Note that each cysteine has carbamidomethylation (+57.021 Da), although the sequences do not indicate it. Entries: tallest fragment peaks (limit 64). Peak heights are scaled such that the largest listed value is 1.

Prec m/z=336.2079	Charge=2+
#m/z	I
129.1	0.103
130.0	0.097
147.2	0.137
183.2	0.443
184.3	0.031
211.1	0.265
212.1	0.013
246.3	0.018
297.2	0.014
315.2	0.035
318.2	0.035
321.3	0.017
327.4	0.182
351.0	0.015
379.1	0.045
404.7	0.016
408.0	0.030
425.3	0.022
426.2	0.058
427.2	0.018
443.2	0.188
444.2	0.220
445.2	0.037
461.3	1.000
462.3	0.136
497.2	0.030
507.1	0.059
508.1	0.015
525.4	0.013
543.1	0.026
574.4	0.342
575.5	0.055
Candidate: AGVPSLK
Estimated probability: 0.40
Lower-ranked matches: GAVTPVK [0.20]; IPGGSLK [0.05]
Measured neutral mass: 670.401 Da
Interpreted peaks (top candidate): [(211.1, "b3-NH3"), (444.2, "y4"), (327.4, "prec-H2O++"), (147.2, "y1"), (129.1, "b2"), (426.2, "y4-H2O"), (445.2, "y4 13C"), (497.2, "a6"), (543.1, "y5")]

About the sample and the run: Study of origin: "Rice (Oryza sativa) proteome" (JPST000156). The origin of the sample is Oryza sativa. Sample conditions: material: undifferentiated cultured cells; extract: tryptic digest; fraction: SCX fraction 1. The protease here was trypsin. Instrument = LTQ Orbitrap. Fragments were measured at unit resolution, so match them within 0.5 m/z.